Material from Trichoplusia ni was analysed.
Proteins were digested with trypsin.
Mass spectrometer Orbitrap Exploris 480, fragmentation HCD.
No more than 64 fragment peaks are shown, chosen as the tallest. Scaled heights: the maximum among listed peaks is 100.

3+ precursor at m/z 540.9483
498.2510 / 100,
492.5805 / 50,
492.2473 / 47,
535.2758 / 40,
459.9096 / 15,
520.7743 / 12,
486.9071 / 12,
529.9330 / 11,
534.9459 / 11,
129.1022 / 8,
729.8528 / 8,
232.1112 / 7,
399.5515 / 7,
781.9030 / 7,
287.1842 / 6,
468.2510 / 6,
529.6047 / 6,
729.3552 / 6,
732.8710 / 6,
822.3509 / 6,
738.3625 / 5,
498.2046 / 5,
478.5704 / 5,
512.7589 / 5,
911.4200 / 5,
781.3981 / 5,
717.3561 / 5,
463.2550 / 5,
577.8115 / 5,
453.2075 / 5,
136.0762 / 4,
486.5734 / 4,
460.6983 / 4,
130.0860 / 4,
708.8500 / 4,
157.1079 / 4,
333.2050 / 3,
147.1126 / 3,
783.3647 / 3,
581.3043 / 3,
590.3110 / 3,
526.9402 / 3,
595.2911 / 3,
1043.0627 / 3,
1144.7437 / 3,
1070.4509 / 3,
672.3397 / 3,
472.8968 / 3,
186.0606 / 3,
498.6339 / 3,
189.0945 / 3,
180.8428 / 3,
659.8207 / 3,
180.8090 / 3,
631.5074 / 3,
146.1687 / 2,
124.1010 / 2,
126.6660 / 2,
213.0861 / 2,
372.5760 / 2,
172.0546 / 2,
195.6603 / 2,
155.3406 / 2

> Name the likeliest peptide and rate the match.
RFIRHQSDRYDK, very strong

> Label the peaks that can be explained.
y1-H2O = 129.1022, y1-NH3 = 130.0860, imm Y = 136.0762, y1 = 147.1126, b4++ = 287.1842, b7++ = 463.2550, b8++ = 520.7743, precursor-H2O+++ = 534.9459, precursor-NH3+++ = 535.2758, y4 = 581.3043, b9-NH3++ = 590.3110, b11-NH3++ = 729.3552, b11-NH3++ M+1 = 729.8528, y11++ = 732.8710, y6 = 783.3647, y7 = 911.4200